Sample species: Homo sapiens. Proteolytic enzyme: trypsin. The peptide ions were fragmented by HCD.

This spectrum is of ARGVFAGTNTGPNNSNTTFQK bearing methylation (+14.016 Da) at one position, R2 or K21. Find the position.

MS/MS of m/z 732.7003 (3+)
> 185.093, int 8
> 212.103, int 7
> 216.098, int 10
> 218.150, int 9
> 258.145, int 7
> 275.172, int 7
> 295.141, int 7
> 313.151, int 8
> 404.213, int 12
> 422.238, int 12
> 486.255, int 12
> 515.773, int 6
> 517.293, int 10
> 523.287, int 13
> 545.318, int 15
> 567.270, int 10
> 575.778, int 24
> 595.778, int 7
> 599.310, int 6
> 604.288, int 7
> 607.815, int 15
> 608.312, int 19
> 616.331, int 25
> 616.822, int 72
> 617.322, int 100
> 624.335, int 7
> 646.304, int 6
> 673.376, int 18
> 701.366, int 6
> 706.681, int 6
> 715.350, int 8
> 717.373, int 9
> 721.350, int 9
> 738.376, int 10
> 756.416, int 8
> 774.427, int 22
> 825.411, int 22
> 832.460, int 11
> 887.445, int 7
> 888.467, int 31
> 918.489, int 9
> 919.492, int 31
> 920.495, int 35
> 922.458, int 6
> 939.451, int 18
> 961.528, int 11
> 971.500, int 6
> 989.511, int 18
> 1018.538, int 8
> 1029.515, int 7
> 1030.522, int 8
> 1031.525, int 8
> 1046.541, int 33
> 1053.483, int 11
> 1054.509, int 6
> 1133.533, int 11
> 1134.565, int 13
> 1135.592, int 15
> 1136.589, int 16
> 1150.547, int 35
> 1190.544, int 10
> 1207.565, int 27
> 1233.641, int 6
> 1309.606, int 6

AR(me)GVFAGTNTGPNNSNTTFQK, modified at R2. b9 at 888.467, b11 at 1046.541 and y10 at 1150.547 can be matched with the modification on R2, but not with it on K21.

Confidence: near certain
Peak identities: internal PN (212.103), internal TN (216.098), y2-NH3 (258.145), y2 (275.172), y3 (422.238), b10-H2O²⁺ (486.255), y4 (523.287), b5 (545.318), y10-NH3²⁺ (567.270), y10²⁺ (575.778), y11-NH3²⁺ (595.778), y11²⁺ (604.288), y5 (624.335), y12-NH3²⁺ (646.304), b7 (673.376), y6-NH3 (721.350), y6 (738.376), b8-H2O (756.416), b8 (774.427), y7 (825.411), b9 (888.467), y8 (939.451), b10-H2O (971.500), b10 (989.511), a11 (1018.538), b11-NH3 (1029.515), b11-NH3 isotope (1030.522), b11-NH3 2nd isotope (1031.525), b11 (1046.541), y20-NH3²⁺ (1054.509), y10 (1150.547), y11-NH3 (1190.544), y11 (1207.565)